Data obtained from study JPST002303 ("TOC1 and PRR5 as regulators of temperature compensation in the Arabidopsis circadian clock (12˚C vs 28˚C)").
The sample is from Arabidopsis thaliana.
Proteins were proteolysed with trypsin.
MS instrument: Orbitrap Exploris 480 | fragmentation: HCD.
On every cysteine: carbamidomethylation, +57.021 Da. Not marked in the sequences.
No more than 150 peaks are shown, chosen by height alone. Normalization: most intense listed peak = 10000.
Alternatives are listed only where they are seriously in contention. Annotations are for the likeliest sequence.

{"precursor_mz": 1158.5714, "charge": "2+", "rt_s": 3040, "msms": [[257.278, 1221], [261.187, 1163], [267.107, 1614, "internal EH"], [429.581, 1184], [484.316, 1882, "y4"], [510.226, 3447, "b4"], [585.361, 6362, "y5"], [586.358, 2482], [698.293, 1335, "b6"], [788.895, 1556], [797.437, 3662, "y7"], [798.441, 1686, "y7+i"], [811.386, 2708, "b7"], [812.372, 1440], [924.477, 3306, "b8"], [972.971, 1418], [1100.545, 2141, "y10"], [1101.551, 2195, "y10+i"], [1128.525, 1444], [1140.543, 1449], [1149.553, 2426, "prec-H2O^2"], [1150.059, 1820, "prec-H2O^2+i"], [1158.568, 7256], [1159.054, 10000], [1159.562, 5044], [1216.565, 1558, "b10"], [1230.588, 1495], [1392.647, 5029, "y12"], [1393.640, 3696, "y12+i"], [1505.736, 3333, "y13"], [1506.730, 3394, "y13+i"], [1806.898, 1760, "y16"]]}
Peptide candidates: {"DKEHSTIIYESSEPDTPLVR": 0.90}
Formula: C100H158N26O37 | Calculated monoisotopic mass: 2315.1281 Da | Intensity explained: 59% | Residues whose order the peaks leave open: D1-H4, S5-T6, Y9-E10, S11-E13, P14-D15, P17-R20